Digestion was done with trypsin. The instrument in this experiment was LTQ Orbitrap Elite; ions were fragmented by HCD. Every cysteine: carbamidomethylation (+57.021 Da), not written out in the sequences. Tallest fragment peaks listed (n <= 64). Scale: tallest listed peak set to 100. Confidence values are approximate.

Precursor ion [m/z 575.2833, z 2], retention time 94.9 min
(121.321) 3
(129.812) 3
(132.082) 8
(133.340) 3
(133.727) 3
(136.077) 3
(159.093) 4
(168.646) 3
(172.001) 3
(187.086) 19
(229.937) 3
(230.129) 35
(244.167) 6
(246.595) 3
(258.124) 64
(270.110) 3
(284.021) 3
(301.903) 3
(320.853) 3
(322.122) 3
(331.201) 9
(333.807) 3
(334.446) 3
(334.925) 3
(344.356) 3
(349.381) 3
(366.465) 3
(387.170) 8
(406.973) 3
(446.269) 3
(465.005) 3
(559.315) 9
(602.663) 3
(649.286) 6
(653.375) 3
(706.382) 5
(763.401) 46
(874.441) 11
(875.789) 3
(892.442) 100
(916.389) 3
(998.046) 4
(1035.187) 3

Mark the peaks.
159.093	immonium W
230.129	a2
244.167	y2
258.124	b2
331.201	y3
387.170	b3
559.315	y4
706.382	y5
763.401	y6
874.441	y7-H2O
892.442	y7

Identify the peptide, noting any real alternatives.
AWEGFK[+100.0160]SPK 0.90

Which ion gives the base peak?
The ion y7 accounts for m/z 892.442: the last 7 residues (EGFKSPK), charge 1+.

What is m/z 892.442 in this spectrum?
What appears at m/z 892.442 is y7, namely the last 7 residues (EGFKSPK), charge 1+.

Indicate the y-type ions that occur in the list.
y2, y3, y4, y5, y6 and y7.